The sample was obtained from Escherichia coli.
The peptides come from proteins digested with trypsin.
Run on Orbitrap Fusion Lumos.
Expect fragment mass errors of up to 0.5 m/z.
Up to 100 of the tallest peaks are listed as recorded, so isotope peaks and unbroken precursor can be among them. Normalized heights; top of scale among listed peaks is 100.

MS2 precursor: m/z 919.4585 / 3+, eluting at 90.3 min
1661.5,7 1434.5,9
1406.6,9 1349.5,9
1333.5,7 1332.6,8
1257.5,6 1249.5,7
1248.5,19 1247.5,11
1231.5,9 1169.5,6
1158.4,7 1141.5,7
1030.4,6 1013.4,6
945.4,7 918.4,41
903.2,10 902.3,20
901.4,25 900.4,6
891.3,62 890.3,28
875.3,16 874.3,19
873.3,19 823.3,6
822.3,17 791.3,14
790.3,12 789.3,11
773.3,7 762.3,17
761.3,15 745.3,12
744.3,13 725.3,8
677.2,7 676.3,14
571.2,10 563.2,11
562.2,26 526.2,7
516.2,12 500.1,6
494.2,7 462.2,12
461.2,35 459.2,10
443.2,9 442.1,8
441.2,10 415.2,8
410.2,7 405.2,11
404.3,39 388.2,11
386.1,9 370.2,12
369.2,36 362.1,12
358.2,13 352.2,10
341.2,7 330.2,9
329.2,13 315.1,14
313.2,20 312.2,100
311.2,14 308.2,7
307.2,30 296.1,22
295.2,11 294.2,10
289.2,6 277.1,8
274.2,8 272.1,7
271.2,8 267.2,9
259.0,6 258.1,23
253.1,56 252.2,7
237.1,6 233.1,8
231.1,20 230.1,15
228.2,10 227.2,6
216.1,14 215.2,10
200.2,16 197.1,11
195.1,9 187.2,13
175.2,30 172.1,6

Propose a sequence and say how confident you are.
* ITNIC(cam)YKHELNIVQNNEFVDHR - 99%

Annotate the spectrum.
175.2 → y1
187.2 → a2
197.1 → b2-H2O
215.2 → b2
294.2 → y2-H2O
295.2 → y2-NH3
311.2 → b3-H2O
312.2 → y2
329.2 → b3
410.2 → y3-NH3
526.2 → y4
1257.5 → y10

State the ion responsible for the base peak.
That peak, m/z 312.2, is y2: the last 2 residues (HR), charge 1+.

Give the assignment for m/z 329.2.
Assignment for m/z 329.2: b3, i.e. the first 3 residues (ITN), charge 1+.